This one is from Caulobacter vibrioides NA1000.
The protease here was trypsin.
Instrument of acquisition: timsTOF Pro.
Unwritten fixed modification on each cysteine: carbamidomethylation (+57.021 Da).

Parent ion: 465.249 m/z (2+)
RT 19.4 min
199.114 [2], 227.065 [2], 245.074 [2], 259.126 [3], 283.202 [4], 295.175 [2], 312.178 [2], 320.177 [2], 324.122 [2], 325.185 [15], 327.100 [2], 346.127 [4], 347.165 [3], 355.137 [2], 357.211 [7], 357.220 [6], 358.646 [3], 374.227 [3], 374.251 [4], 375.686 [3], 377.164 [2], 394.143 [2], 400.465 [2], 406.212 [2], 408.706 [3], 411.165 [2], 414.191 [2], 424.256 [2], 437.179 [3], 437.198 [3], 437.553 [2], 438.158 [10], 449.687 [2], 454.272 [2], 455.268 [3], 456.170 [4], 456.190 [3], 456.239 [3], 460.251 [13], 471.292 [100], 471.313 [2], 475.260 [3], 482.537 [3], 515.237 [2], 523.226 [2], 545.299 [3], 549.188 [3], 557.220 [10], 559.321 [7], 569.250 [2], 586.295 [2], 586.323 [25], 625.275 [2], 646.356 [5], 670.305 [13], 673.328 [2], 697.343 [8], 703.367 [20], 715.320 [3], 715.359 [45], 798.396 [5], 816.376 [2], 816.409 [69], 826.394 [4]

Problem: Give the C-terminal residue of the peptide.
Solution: Lysine (K)

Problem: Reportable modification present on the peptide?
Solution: Negative.

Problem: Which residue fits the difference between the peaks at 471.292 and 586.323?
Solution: A difference of 115.031 is observed; it matches aspartate (D), residue mass 115.027.

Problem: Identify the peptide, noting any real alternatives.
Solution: LTEDPNIK
Assignment confidence: almost certain

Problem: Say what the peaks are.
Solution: 227.065 = internal ED-H2O, 245.074 = internal ED, 325.185 = internal PNI, 346.127 = internal TED, 357.211 = y3-NH3+, 408.706 = y7++, 454.272 = y4-NH3+, 456.170 = internal EDPN, 456.239 = p-H2O++, 471.292 = y4+, 586.323 = y5+, 670.305 = b6+, 697.343 = y6-H2O+, 715.359 = y6+, 798.396 = y7-H2O+, 816.409 = y7+

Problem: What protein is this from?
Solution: Choline dehydrogenase (CCNA_02725, A0A0H3CBD0), residues 24 to 31.